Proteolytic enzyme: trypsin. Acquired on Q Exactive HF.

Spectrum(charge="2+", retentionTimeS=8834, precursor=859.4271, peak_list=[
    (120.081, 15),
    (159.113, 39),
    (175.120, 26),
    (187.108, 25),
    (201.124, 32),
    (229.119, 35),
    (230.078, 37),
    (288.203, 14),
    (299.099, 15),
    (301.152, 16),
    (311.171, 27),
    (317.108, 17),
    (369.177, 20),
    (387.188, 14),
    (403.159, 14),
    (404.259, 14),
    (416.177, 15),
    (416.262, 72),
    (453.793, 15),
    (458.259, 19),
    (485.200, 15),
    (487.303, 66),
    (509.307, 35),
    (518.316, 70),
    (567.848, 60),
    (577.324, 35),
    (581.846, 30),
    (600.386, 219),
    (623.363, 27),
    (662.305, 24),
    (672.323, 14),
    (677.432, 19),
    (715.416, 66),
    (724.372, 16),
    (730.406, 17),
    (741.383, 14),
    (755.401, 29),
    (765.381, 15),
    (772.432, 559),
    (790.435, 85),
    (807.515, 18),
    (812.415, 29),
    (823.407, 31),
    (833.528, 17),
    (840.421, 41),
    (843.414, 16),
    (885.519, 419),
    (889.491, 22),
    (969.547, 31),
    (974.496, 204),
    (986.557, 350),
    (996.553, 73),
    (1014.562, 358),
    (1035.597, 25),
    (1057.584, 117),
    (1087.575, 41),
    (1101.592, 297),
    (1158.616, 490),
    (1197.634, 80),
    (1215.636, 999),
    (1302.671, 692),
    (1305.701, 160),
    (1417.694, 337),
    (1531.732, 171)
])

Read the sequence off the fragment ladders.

The neutral mass is 1716.840 Da for the 2+ precursor at m/z 859.4271.

y ions: C-terminus first, starting mass water plus a proton (19.018):
y1 175.120: +156.102 = R
y2 288.203: +113.083 = L/I
y ion 416.262: +128.059 = tentatively Q, or A + G, order unknown
y ion 487.303: +71.041 = A
y ion 600.386: +113.083 = L/I
y ion 715.416: +115.030 = D
y ion 772.432: +57.016 = G
y ion 885.519: +113.087 = L/I
y ion 1014.562: +129.043 = E
y ion 1101.592: +87.030 = S
y ion 1158.616: +57.024 = G
y ion 1215.636: +57.020 = G
y ion 1302.671: +87.035 = S
y ion 1417.694: +115.023 = D
y ion 1531.732: +114.038 = N
From the final y ion to the whole peptide (MH+): 186.11 = tentatively S + V, order unknown

Stepping through the b ions from the N-terminus, beginning from a proton (1.007):
b2 187.108: +186.101 = tentatively S + V, order unknown
b3 301.152: +114.044 = N
b4 416.177: +115.025 = D

Reading, N- to C-terminus: [186.101 Da]NDSGGSELGDLA[128.059 Da]LR (unresolved stretches are given as masses). Mass does not tell L from I, so L stands for either.

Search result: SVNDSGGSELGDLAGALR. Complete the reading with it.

186.101 = SV (calculated 186.100)
128.059 = GA (calculated 128.059)
Its calculated mass is 1716.828 Da, and the precursor gives 1716.840.

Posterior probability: 99%
Peak assignments:
a(2)	159.113
y(1)	175.120
b(2)	187.108
internal-DL-CO	201.124
internal-DL	229.119
internal-ND	230.078
y(2)	288.203
internal-NDS-H2O	299.099
b(3)	301.152
internal-NDS	317.108
internal-GSEL	387.188
b(4)	416.177
y(4)	416.262
b(5)-H2O	485.200
y(5)	487.303
y(6)	600.386
y(7)	715.416
y(8)-NH3	755.401
y(8)	772.432
y(9)	885.519
y(10)-H2O	996.553
y(10)	1014.562
y(11)	1101.592
y(12)	1158.616
y(13)-H2O	1197.634
y(13)	1215.636
y(14)	1302.671
y(15)	1417.694
y(16)	1531.732